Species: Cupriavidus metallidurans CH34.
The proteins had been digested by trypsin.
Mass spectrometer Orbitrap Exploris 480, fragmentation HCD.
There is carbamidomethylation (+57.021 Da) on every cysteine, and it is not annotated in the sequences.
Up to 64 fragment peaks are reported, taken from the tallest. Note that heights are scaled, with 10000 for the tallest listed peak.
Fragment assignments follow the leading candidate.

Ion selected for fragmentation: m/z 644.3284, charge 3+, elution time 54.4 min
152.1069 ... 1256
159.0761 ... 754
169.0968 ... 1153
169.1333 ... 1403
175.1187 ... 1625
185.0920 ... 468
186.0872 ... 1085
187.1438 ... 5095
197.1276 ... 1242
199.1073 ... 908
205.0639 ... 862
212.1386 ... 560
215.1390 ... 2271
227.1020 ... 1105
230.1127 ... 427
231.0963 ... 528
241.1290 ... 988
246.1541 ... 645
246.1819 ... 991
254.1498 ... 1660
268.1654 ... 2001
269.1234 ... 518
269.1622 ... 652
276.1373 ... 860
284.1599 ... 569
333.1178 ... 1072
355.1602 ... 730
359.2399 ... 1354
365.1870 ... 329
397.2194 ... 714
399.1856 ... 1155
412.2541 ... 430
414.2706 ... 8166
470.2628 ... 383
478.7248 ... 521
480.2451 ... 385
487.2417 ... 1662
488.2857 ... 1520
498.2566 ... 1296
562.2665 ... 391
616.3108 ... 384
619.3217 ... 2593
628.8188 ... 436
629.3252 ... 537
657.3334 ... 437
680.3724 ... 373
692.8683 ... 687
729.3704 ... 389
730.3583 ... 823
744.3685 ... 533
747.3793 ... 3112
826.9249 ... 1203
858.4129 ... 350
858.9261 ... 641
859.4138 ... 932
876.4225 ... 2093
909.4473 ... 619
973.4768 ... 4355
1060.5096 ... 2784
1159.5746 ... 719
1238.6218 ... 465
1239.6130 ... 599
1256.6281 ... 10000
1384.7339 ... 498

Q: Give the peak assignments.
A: 175.1187 y(1) | 246.1541 y(2) | 359.2399 y(3) | 488.2857 y(4) | 619.3217 y(5) | 747.3793 y(6) | 876.4225 y(7) | 973.4768 y(8) | 487.2417 y(8)^2+ | 1060.5096 y(9) | 1159.5746 y(10) | 1256.6281 y(11) | 628.8188 y(11)^2+ | 1384.7339 y(12) | 692.8683 y(12)^2+ | 858.9261 y(16)^2+ | 909.4473 y(17)^2+ | 215.1390 b(2) | 729.3704 y(6)-H2O | 730.3583 y(6)-NH3 | 365.1870 y(6)-H2O^2+ | 858.4129 y(7)-H2O | 478.7248 y(8)-NH3^2+ | 1238.6218 y(11)-H2O | 1239.6130 y(11)-NH3 | 826.9249 y(16)-CH4SO^2+ | 197.1276 b(2)-H2O | 254.1498 b(3)-H2O | 657.3334 b(7)-H2O | 187.1438 a(2) | 159.0761 int. TG | 185.0920 int. SP | 186.0872 int. GAG | 199.1073 int. PE-CO | 205.0639 int. GM[+15.9949] | 227.1020 int. PE | 230.1127 int. TGA | 276.1373 int. M[+15.9949]K | 284.1599 int. PVS | 355.1602 int. PEQ | 412.2541 int. KPVS | 629.3252 y(11)^2+ iso1

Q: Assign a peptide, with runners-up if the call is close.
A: LTGAGM[+15.9949]KPVSPEQMELAR
P(correct): 99%

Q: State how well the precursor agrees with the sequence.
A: Referenced to the computed m/z of 644.3290, the error is -1.0 ppm.

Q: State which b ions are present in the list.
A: b2.